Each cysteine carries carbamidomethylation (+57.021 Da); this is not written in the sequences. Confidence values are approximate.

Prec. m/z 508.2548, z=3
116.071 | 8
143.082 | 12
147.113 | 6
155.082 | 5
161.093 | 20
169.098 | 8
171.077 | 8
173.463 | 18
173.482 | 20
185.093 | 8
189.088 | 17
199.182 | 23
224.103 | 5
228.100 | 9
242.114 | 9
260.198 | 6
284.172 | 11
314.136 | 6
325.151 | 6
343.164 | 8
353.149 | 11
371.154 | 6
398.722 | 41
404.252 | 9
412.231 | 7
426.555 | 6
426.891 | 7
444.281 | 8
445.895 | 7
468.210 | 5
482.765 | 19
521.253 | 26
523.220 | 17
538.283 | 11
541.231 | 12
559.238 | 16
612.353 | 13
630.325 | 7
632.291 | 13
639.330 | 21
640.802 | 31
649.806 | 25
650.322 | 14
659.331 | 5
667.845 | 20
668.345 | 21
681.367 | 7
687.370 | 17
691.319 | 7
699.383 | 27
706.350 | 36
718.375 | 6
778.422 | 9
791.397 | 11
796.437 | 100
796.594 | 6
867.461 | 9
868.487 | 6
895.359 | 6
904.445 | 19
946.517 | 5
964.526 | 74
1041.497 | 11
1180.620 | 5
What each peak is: y1 +K = 147.113, y2 +H = 284.172, y3 +Q = 412.231, y5 +SL = 612.353, y6 +S = 699.383, y7 +P = 796.437, y7 2+ = 398.722, y8 +A = 867.461, y9 +P = 964.526, y9 2+ = 482.765, y12 2+ +PSE = 639.330, y12 3+ = 426.555, y13 2+ +G = 667.845, y14 2+ +T = 718.375, b2 +ST = 189.088, b4 +GP = 343.164, b6 +SE = 559.238, y6-H2O = 681.367, y7-H2O = 778.422, y9-H2O = 946.517, y10-H2O 2+ = 538.283, y12-H2O 2+ = 630.325, y13-NH3 2+ = 659.331, b2-H2O = 171.077, b3-H2O = 228.100, b4-H2O = 325.151, b6-H2O = 541.231, a2 = 161.093, int GP = 155.082, int PA = 169.098, int PS = 185.093, int GPS-H2O = 224.103, int GPS = 242.114, int PSE = 314.136, y12 3+ 13C = 426.891, y13 2+ 13C = 668.345
First choice: STGPSEPAPSSLQHK (confident)
Modifications: none | Elemental formula: C64H103N19O24 | Mass error: +0.2 ppm | Bond coverage: 12 of 14 | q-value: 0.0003 | Protein match: Nucleoporin NSP1 (nsp1, B6K209) | Position in protein: 363-377 | Protein's organism: Schizosaccharomyces japonicus | Precursor neutral mass: 1521.743 Da

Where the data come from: The sample was sourced from Schizosaccharomyces japonicus. Cells lysed in RIPA buffer; biotinylated proteins captured on streptavidin beads, trypsin-digested, desalted on SOLAµ plates; label-free nanoLC-MS/MS (Easy-nLC 1200, 60-min C18 gradient) on Orbitrap Fusion; MaxQuant search. Conditions of this sample: material: vegetative cells; genotype: Pab2-TurboID fusion; treatment: bait: Pab2-TurboID proximity labeling; extract: streptavidin enrichment of biotinylated proteins. The proteins underwent trypsin digestion. MS/MS on Orbitrap Fusion, fragmentation by HCD.